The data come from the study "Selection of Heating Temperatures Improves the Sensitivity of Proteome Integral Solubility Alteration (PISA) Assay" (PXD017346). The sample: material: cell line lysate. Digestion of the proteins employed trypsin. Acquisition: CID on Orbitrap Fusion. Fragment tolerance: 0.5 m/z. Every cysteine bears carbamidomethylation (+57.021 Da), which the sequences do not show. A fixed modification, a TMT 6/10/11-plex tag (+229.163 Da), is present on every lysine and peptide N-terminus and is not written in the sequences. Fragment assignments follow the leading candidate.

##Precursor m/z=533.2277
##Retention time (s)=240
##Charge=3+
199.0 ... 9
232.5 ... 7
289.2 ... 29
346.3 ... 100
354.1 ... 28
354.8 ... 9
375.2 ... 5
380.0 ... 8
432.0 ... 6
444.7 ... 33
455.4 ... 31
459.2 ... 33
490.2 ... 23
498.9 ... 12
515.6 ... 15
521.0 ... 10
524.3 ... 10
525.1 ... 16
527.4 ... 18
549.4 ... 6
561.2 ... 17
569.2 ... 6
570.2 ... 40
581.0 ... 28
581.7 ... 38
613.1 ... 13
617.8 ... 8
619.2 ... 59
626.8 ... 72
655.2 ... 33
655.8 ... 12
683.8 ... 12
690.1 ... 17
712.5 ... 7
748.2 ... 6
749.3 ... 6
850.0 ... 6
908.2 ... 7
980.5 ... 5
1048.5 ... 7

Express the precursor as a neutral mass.
1596.661 Da [(m/z − 1.00728) × 3].

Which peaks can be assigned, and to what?
y(3) = 289.2, y(4) = 346.3, y(5) = 459.2, y(6) = 619.2, y(7) = 748.2, y(8) = 908.2, b(4) = 690.1, b(6)++ = 490.2, b(7)++ = 570.2, b(8)++ = 626.8, b(9)++ = 655.2, b(10)++ = 683.8, b(11)++ = 712.5, b(7)-H2O++ = 561.2, b(8)-H2O++ = 617.8, p-H2O+++ = 527.4

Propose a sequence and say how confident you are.
QGCDCECLGGGR (confident)

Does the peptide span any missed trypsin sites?
None were missed.

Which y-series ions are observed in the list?
y3, y4, y5, y6, y7 and y8.

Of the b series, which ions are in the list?
b4, b6, b7, b8, b9, b10 and b11.

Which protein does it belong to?
14 kDa phosphohistidine phosphatase (PHPT1, Q9NRX4), residues 67 to 78.